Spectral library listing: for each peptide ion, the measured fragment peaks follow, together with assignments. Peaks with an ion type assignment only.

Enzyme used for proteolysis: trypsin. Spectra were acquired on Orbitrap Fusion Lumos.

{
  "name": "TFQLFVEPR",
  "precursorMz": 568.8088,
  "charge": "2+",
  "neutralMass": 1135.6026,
  "mass_to_charge": [120.080, 175.119, 214.155, 221.128, 242.150, 249.124, 255.145, 261.159, 272.172, 276.135, 377.183, 389.219, 401.215, 490.268, 500.284, 647.353, 760.437, 870.484, 871.466, 888.495],
  "intensity": [0.334, 0.107, 0.080, 0.985, 0.056, 0.219, 0.181, 0.033, 0.765, 0.081, 0.202, 0.046, 0.169, 0.044, 0.358, 1.000, 0.941, 0.279, 0.296, 0.955],
  "assignment": ["imm. F", "y1", "int. QL-CO", "a2", "int. QL", "b2", "y2-NH3", "int. LF", "y2", "int. FQ", "b3", "int. FQL", "y3", "b4", "y4", "y5", "y6", "y7-H2O", "y7-NH3", "y7"]
}
Estimated probability: 99%

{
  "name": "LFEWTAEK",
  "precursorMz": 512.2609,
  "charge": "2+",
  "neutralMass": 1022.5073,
  "mass_to_charge": [102.055, 120.080, 129.102, 130.086, 145.097, 147.112, 173.092, 201.087, 233.165, 249.123, 258.145, 261.160, 276.156, 277.119, 288.134, 302.135, 316.130, 347.193, 399.169, 417.179, 448.241, 634.323, 745.352, 763.362, 910.430],
  "intensity": [0.060, 0.968, 0.198, 0.086, 0.078, 0.193, 0.090, 0.052, 0.850, 0.170, 0.127, 0.234, 0.143, 0.159, 0.077, 0.056, 0.053, 0.289, 0.115, 0.073, 0.343, 0.678, 0.293, 1.000, 0.711],
  "assignment": ["imm. E", "imm. F", "y1-H2O", "y1-NH3", "int. TA-CO", "y1", "int. TA", "int. AE", "a2", "int. FE-CO", "y2-H2O", "b2", "y2", "int. FE", "int. WT", "int. TAE", "int. EW", "y3", "int. EWT-H2O", "int. EWT", "y4", "y5", "y6-H2O", "y6", "y7"]
}
Estimated probability: 99%

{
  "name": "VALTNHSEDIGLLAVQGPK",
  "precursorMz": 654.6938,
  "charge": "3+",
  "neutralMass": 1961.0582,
  "mass_to_charge": [143.118, 171.113, 284.197, 301.187, 367.234, 528.314, 599.351, 712.435, 882.536, 967.448, 1137.548],
  "intensity": [0.300, 0.646, 1.000, 0.069, 0.053, 0.048, 0.117, 0.077, 0.048, 0.100, 0.075],
  "assignment": ["a2", "b2", "b3", "y3", "b4-H2O", "y5", "y6", "y7", "y9", "b9", "b11"]
}
Estimated probability: 99%